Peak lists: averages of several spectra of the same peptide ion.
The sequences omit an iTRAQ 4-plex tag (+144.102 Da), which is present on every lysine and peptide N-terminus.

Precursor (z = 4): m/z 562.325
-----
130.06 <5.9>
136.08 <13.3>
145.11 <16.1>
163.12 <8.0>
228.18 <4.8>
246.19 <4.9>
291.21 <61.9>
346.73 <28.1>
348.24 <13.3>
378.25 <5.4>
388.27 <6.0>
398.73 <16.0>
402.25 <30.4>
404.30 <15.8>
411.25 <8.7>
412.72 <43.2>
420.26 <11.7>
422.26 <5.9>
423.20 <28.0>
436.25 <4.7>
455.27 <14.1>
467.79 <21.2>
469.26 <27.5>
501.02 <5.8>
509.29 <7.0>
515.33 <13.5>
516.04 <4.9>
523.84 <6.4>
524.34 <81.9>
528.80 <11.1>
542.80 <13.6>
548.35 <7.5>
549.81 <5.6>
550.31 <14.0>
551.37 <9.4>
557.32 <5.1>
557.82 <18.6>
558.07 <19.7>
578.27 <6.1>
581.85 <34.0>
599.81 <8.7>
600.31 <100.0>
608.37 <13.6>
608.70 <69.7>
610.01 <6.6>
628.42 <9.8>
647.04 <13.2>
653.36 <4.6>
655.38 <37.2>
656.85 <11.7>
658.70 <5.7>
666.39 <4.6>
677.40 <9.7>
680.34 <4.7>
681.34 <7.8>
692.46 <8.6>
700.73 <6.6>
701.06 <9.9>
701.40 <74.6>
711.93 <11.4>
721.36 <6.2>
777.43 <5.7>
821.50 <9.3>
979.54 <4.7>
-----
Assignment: YDKELFDLLEKEK
Match confidence: 0.99
PTMs: only the fixed ones; Elemental formula: C93[13C]12H168N20[15N]4O29; Matched intensity: 67%; Cleavages seen: 11 of 12; Protein: Serine hydroxymethyltransferase (SHMT, Q8I566); Location: 10-22; Stretches of unproven order: K3-E4
Fragment ions: {"imm. Y": 136.08, "intact tag": 145.11, "y1": 291.21, "y3(2+)": 346.73, "y2-H2O": 402.25, "y4(2+)": 411.25, "b4(2+)": 412.72, "y2": 420.26, "b2": 423.20, "y5(2+)": 467.79, "b5(2+)": 469.26, "y6-H2O(2+)": 515.33, "y6(2+)": 524.34, "b6(2+)": 542.80, "prec-H2O(4+)": 557.82, "prec-NH3(4+)": 558.07, "y7(2+)": 581.85, "b7(2+)": 600.31, "y11(3+)": 608.70, "internal LLEK": 628.42, "y12(3+)": 647.04, "y8(2+)": 655.38, "b8(2+)": 656.85, "y3": 692.46, "y9(2+)": 711.93, "y4": 821.50}

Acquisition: Sample: Plasmodium falciparum. The fragmentation method was HCD.